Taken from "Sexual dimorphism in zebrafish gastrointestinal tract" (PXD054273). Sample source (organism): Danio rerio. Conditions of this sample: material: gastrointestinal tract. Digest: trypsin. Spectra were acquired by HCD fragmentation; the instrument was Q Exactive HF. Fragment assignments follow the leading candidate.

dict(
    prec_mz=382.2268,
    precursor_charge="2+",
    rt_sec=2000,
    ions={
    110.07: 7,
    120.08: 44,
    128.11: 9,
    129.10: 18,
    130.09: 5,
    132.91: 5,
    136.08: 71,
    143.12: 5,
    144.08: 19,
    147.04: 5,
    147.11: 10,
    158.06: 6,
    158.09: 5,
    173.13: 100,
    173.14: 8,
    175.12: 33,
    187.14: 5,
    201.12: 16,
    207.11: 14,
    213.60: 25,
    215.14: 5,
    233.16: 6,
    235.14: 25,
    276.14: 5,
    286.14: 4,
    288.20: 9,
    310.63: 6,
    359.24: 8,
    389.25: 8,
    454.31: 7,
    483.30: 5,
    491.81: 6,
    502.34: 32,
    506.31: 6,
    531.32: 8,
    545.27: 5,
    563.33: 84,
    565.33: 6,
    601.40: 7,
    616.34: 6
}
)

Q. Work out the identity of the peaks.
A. y1 +R = 175.12 | y2 +L = 288.20 | y3 +A = 359.24 | y4 +F = 506.31 | y5 +G = 563.33 | b2 +TV = 201.12 | y1-NH3 = 158.09 | a2 = 173.13 | int GFA = 276.14 | imm F = 120.08

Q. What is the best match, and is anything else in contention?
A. TVGFALR - confident

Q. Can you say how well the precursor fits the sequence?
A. Since the calculated m/z is 382.2267, the error works out to +0.3 ppm.

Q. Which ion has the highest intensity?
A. At m/z 173.13: a2, corresponding to the first 2 residues (TV), charge 1+, minus CO.